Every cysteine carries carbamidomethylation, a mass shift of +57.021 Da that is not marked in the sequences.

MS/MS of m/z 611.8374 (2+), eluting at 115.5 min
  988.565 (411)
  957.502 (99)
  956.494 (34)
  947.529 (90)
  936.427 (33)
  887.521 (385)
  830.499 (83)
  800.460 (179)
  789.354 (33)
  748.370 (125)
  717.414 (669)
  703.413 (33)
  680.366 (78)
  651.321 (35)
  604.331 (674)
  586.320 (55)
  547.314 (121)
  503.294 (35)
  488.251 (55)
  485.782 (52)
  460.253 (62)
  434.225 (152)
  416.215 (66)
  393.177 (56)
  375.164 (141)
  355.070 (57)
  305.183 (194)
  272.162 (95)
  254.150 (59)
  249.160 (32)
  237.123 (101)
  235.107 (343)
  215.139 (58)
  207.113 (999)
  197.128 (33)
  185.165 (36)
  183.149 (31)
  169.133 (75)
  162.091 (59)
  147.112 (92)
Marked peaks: {"y1 +K": 147.112, "y3 +GT": 305.183, "y4 +E": 434.225, "y5 +L": 547.314, "y6 +G": 604.331, "y7 +L": 717.414, "y8 +I": 830.499, "y9 +G": 887.521, "y10 +T": 988.565, "b2 +SF": 235.107, "b4 +TG": 393.177, "y4-H2O": 416.215, "y6-H2O": 586.320, "y10-H2O++": 485.782, "b4-H2O": 375.164, "b5-H2O": 488.251, "b10-H2O": 957.502, "a2": 207.113, "internal TGI-H2O": 254.150, "internal TGI": 272.162}
Sequences that fit:
- SFTGILGLEGTK (99%)
Modified residues: none | Elemental formula: C55H91N13O18 | Error: -0.2 ppm | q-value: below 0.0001 | Observed mass: 1221.660 Da

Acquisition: Sample conditions: organism: Bdellovibrio bacteriovorus; material: cells; extract: whole cell extract; method: Q Exactive, HCD, 120 min gradient. enzyme=trypsin. Acquired with HCD fragmentation.